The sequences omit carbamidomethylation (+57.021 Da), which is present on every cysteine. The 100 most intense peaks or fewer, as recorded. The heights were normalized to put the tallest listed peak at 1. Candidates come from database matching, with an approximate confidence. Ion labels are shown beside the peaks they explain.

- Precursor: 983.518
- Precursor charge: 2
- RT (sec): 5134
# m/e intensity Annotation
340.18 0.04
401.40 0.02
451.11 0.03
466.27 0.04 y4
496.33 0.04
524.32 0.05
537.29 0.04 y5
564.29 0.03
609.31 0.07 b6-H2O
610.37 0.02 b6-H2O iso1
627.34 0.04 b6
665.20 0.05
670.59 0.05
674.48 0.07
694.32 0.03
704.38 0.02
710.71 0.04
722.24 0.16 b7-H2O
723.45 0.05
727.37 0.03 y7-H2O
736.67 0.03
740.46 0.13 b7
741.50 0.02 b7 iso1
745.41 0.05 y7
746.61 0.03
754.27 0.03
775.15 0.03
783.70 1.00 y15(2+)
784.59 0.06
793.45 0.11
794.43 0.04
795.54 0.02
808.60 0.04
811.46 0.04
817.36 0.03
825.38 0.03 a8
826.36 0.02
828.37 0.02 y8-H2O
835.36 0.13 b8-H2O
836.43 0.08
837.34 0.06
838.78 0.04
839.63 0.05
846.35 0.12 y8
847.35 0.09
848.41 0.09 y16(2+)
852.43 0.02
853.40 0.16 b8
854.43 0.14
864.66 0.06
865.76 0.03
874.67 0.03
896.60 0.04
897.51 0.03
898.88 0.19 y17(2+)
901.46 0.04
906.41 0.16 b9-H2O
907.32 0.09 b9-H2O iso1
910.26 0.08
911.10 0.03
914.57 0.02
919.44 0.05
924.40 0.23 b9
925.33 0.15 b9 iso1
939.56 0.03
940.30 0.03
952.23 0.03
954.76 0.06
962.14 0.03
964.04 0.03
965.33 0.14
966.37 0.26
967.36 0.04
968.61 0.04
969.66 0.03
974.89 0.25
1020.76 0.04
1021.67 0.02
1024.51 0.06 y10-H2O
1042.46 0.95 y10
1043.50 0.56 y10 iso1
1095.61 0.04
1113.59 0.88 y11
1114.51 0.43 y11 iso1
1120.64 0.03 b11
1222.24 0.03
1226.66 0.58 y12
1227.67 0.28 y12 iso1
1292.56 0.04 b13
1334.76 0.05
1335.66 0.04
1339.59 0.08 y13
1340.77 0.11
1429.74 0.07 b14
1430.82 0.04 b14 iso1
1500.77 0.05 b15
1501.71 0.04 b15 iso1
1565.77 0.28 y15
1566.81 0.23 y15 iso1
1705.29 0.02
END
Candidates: {"GITEPEIIAPVTAHAGFDK": "99%"}
Modified residues: none; Chemical formula: C89H140N22O28; Theoretical neutral mass: 1965.0207 Da; Share of listed intensity explained: 71%; Backbone bonds with an ion: 12 of 18; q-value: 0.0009; Source protein: Sphingosine-1-phosphate lyase (DPL1, Q05567); Protein positions: 255-273; Species: Saccharomyces cerevisiae

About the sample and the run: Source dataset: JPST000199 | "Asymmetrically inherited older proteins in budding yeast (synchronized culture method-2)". Taxonomy: Saccharomyces cerevisiae. The sample: run type: fraction series; material: daughter cells; time: one synchronized cell cycle from virgin G1 cells; fraction: 5. Digestion protease: trypsin. The mass spectrometer used for acquisition was LTQ Orbitrap. Fragment tolerance: 0.5 m/z.